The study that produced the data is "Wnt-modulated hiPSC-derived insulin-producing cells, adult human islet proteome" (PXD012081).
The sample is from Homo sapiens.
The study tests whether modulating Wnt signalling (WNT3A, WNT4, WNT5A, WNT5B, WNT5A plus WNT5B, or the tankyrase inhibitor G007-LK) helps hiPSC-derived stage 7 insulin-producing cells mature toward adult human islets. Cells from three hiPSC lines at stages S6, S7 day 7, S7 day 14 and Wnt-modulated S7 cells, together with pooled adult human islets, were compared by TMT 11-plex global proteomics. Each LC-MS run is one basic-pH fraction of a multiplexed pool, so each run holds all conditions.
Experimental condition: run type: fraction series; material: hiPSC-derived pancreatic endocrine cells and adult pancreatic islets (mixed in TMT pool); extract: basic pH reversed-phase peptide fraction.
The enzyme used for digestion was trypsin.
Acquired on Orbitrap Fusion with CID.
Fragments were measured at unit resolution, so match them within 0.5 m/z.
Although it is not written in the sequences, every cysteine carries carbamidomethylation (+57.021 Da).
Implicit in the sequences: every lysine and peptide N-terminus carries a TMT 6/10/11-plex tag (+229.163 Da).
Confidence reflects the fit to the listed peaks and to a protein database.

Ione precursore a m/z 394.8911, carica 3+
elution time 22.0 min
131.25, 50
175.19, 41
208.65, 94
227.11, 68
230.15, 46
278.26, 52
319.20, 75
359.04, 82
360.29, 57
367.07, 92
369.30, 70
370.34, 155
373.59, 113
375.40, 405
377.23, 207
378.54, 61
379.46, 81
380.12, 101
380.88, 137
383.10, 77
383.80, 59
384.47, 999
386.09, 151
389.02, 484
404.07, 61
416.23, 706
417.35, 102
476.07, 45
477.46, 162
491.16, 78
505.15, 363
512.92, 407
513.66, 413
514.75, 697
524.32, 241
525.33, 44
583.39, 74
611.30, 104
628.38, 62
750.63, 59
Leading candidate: FFSRPSGR
Confidence in the match: secure
Modifications: only the fixed ones
Calculated monoisotopic mass: 1181.6508 Da
Backbone bonds with an ion: 6 of 7
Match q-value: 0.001
Species: Homo sapiens
Observed mass: 1181.651 Da
Identified fragments: y1 (175.19) | y4^2 (208.65) | y3 (319.20) | b4-H2O^2 (375.40) | b1 (377.23) | b4^2 (384.47) | prec-H2O^3 (389.02) | y4 (416.23) | y4 isotope (417.35) | b7^2 (505.15) | b2 (524.32) | b2 isotope (525.33) | a3 (583.39) | b3 (611.30)